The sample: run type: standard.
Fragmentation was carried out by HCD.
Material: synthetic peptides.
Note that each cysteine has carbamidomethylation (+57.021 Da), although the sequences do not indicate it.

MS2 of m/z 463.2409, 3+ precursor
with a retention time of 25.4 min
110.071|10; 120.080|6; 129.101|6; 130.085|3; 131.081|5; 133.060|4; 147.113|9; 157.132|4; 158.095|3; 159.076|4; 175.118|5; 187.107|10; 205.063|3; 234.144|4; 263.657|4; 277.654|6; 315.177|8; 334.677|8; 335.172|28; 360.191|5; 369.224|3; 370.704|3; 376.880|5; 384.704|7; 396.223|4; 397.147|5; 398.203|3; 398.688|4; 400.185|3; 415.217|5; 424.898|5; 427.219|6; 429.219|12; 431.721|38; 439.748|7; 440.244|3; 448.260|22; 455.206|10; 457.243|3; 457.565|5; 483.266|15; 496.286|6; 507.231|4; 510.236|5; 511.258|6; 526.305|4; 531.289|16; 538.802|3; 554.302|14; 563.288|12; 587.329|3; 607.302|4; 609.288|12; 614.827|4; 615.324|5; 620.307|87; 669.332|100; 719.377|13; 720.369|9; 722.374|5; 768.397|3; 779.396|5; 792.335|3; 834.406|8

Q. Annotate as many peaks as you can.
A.
147.11,y1
335.17,y3
448.26,y4
563.29,y5
620.31,y6
719.38,y7
360.19,y7 2+
834.41,y8
615.32,y12 2+
159.08,b2
315.18,b3
158.10,b3 2+
483.27,b5
554.30,b6
277.65,b6 2+
669.33,b7
768.40,b8
384.70,b8 2+
129.10,y1-H2O
130.09,y1-NH3
131.08,a2
457.24,prec-H2O 3+
457.57,prec-NH3 3+

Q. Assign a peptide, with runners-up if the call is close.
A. {"SARPAADVGDIGMK": 0.90}

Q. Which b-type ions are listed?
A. b2, b3, b5, b6, b7 and b8.

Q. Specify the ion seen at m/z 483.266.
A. Ion: b5. m/z: 483.266. Corresponds to the first 5 residues (SARPA), charge 1+.

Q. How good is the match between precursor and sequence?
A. Calculation gives m/z 463.2381, hence an error of +6.0 ppm.